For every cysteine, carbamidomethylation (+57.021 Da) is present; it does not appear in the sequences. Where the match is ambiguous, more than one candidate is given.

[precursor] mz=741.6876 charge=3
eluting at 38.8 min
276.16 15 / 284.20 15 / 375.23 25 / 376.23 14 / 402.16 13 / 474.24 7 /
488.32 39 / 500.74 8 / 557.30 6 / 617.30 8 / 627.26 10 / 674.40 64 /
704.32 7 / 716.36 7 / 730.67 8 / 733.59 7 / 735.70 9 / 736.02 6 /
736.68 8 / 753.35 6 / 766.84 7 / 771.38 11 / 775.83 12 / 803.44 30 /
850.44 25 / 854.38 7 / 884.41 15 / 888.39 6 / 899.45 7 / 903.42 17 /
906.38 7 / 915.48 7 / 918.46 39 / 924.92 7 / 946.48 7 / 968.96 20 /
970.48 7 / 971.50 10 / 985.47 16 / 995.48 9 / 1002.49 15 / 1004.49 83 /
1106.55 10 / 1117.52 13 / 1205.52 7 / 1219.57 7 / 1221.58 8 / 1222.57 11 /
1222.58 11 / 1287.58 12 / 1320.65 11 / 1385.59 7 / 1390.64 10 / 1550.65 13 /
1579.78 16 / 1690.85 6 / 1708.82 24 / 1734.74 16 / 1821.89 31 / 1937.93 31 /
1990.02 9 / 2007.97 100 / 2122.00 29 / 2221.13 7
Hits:
* TNADLEKMVDTSDEWIVTR, probability 99%
Theoretical neutral mass: 2222.0525 Da | Mass error: -5.2 ppm | Cleavages seen: 15 of 18 | Observed mass: 2222.041 Da
Fragment annotation: y2 = 276.16; y3 = 375.23; b4 = 402.16; internal-KMVD = 474.24; y4 = 488.32; b6-NH3 = 627.26; y5 = 674.40; prec-NH3+++ = 736.02; b14-NH3++ = 766.84; y6 = 803.44; b8 = 903.42; y7 = 918.46; b16++ = 924.92; y16++ = 968.96; b9-NH3 = 985.47; y17-H2O++ = 995.48; b9 = 1002.49; y17++ = 1004.49; y9 = 1106.55; b10 = 1117.52; y10 = 1221.58; y10 iso1 = 1222.58; b12-H2O = 1287.58; y11 = 1320.65; y13 = 1579.78; y14 = 1708.82; y15 = 1821.89; y17 = 2007.97; y18 = 2122.00

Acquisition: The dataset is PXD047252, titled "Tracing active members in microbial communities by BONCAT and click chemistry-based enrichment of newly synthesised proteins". Species in the dataset: Saccharomyces cerevisiae and Escherichia coli str. K-12 substr. W3110. Ball-mill lysis, acetone or methanol/chloroform protein extraction, click-chemistry biotin tagging, enrichment on amino acid-blocked streptavidin beads with DTT elution, FASP tryptic digestion; nanoLC timsTOF Pro in PASEF mode. Experimental condition: extract: newly synthesised protein eluate (amino acid-blocked streptavidin beads). Peptides were produced with trypsin as the protease. Data were collected on Bruker Daltonics timsTOF series.